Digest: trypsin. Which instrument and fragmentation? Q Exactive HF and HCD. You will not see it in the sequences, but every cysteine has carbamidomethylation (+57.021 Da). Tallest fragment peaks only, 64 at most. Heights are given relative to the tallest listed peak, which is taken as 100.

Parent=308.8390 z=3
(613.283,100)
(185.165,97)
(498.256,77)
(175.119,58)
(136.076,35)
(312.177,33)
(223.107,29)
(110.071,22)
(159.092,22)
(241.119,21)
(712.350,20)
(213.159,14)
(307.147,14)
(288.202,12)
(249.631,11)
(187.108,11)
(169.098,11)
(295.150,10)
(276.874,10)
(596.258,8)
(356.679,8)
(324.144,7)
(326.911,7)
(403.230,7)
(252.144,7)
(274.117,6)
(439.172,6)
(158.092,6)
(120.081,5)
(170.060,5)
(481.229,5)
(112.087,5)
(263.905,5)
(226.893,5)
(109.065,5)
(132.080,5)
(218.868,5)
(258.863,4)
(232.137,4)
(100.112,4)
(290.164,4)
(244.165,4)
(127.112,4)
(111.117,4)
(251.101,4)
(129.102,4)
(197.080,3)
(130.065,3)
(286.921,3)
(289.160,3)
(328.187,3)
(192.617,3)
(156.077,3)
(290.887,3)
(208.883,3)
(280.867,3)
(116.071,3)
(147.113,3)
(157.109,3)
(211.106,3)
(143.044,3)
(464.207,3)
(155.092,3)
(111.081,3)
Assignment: VLVDWHR 0.99
Mods: none
Chemical formula: C43H65N13O10
Theoretical neutral mass: 923.4977 Da
Cleavages seen: 5 of 6
Order not shown by the fragments: V1-L2
Assigned peaks: immonium H = 110.071, immonium R-NH3 = 112.087, y1-H2O = 157.109, y1-NH3 = 158.092, immonium W = 159.092, y1 = 175.119, a2 = 185.165, b2 = 213.159, y3-NH3(2+) = 241.119, y3(2+) = 249.631, y2-NH3 = 295.150, y4(2+) = 307.147, y2 = 312.177, internal WH = 324.144, internal LVD = 328.187, y5(2+) = 356.679, internal DWH = 439.172, y3-NH3 = 481.229, y3 = 498.256, y4-NH3 = 596.258, y4 = 613.283, y5 = 712.350